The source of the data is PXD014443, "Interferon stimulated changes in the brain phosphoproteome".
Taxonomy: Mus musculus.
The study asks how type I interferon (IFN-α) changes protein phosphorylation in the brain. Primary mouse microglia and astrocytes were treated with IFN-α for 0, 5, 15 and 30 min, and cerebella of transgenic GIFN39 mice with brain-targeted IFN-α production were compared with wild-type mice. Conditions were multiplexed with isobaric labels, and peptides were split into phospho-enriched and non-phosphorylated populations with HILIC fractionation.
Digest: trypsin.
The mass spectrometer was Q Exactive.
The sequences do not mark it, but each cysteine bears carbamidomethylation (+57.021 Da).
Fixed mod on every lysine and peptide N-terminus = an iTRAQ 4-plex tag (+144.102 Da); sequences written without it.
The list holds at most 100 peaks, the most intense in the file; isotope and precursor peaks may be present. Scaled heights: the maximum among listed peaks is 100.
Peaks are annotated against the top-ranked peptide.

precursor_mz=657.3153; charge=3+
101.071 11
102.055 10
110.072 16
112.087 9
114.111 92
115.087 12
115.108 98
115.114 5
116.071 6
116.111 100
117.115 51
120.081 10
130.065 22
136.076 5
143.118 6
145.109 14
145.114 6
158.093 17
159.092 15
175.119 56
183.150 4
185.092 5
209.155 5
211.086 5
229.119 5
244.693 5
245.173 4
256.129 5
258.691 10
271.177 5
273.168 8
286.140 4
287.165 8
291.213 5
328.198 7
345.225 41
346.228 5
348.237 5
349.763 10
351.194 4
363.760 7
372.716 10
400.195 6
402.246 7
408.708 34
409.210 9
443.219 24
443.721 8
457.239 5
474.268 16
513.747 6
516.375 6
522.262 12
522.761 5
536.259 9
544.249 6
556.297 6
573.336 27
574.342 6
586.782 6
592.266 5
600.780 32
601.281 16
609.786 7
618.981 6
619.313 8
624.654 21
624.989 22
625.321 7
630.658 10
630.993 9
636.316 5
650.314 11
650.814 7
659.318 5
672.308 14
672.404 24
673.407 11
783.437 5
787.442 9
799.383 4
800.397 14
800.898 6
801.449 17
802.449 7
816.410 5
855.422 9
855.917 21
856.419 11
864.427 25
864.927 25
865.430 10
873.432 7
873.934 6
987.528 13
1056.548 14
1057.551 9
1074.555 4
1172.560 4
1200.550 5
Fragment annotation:
175.12: y1+
345.23: y3+
474.27: y4+
573.34: y5+
672.40: y6+
801.45: y7+
987.53: y8+
273.17: b1+
287.17: b4++
351.19: b5++
816.41: b6+
408.71: b6++
158.09: y1-NH3+
271.18: y2-NH3+
328.20: y3-NH3+
457.24: y4-NH3+
783.44: y7-H2O+
1056.55: y9-H3PO4+
800.40: y14-H3PO4++
400.20: b3-NH3+
556.30: b4-NH3+
799.38: b6-NH3+
443.22: b7-H3PO4++
536.26: b8-H3PO4++
1200.55: b9-H3PO4+
600.78: b9-H3PO4++
650.31: b10-H3PO4++
245.17: a1+
624.65: parent-H3PO4+++
229.12: int EV
286.14: int VEG
101.07: Imm-Q
102.06: Imm-E
112.09: Imm-R-NH3
159.09: Imm-W
145.11: intact tag
114.11: reporter ion
115.11: reporter ion
115.11: reporter ion
116.11: reporter ion
117.12: reporter ion
346.23: y3+ 13C
409.21: b6++ 13C
443.72: b7-H3PO4++ 13C
574.34: y5+ 13C
601.28: b9-H3PO4++ 13C
624.99: parent-H3PO4+++ 13C
625.32: parent-H3PO4+++ 13C2
650.81: b10-H3PO4++ 13C
673.41: y6+ 13C
800.90: y14-H3PO4++ 13C
802.45: y7+ 13C
1057.55: y9-H3PO4+ 13C
Top candidate: QGSRQDS(ph)WEVVEGLR
Confidence: 99%
Monoisotopic mass: 1968.9177 Da
Precursor mass error: +3.3 ppm
Share of listed intensity explained: 71%